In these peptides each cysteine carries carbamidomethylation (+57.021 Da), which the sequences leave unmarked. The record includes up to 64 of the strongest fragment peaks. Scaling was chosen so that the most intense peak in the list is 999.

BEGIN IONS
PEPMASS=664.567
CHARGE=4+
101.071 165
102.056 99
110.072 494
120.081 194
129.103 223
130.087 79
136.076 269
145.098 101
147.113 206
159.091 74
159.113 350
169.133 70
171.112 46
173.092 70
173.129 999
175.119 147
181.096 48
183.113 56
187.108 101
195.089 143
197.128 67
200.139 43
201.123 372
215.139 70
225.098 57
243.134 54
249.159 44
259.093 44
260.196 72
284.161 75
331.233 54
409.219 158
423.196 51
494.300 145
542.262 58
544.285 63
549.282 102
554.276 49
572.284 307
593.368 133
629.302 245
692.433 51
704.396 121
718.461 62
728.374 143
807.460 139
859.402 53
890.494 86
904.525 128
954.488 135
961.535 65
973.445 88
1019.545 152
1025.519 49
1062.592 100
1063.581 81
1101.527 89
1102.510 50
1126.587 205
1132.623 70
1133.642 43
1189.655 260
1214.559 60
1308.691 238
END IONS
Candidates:
- HSAIYPTQEELEGVQNMVSHTER (prob. 0.90)
PTMs: none | Elemental formula: C112H175N33O40S | Monoisotopic mass: 2654.2395 Da | Explained intensity: 29% | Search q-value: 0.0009 | Neutral mass: 2654.239 Da
Annotation: imm(Q) at 101.071 | imm(E) at 102.056 | imm(H) at 110.072 | imm(Y) at 136.076 | y1 at 175.119 | b2 at 225.098 | b4 at 409.219 | y4 at 542.262 | a5 at 544.285 | b5-H2O at 554.276 | b5 at 572.284 | y5 at 629.302 | y6 at 728.374 | y7 at 859.402 | y8 at 973.445 | y9 at 1101.527

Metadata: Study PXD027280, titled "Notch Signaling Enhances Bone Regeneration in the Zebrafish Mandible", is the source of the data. Taxonomy: Danio rerio. Recorded for this sample: material: regenerating mandible tissue. Protein cleavage by trypsin. For these measurements the instrument was Q Exactive HF. Fragment peaks have been charge-reduced to 1+ wherever their charge could be determined.